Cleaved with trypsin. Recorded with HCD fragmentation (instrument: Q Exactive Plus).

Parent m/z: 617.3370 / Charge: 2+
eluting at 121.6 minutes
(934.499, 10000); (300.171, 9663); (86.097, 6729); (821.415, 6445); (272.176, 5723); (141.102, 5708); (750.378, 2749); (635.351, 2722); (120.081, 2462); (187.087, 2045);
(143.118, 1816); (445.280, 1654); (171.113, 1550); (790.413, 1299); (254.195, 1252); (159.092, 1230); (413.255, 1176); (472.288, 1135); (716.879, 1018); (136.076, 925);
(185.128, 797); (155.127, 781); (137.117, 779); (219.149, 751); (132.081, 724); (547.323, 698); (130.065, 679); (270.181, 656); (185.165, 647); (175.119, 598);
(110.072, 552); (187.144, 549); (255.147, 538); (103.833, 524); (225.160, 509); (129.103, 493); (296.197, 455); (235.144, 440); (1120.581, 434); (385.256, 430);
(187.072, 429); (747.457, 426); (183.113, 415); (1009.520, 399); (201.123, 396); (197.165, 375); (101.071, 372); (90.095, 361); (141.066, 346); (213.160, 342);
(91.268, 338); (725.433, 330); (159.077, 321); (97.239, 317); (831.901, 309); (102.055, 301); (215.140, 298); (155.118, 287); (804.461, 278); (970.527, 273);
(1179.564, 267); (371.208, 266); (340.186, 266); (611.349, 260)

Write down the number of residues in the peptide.
Number of residues: 10.

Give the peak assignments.
175.12 (y(1) +R), 385.26 (y(3) +LP), 472.29 (y(4) +S), 635.35 (y(5) +Y), 750.38 (y(6) +D), 821.42 (y(7) +A), 934.50 (y(8) +L), 1120.58 (y(9) +W), 300.17 (b(2) +LW), 413.26 (b(3) +L), 255.15 (y(2)-NH3), 159.08 (AD-CO internal), 183.11 (SL-H2O internal), 185.13 (LA internal), 187.07 (AD internal), 201.12 (SL internal), 371.21 (WLA internal), 86.10 (Imm-L/I), 136.08 (Imm-Y), 159.09 (Imm-W)

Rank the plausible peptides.
LWLADYSLPR
Chance of being right: 99%
Could also be: none in contention

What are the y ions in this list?
y1, y3, y4, y5, y6, y7, y8 and y9.

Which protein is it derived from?
SD09427p (U4-U6-60K, Q9VVI0), residues 209 to 218.

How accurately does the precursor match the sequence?
By calculation the m/z is 617.3350, which means an error of +3.3 ppm.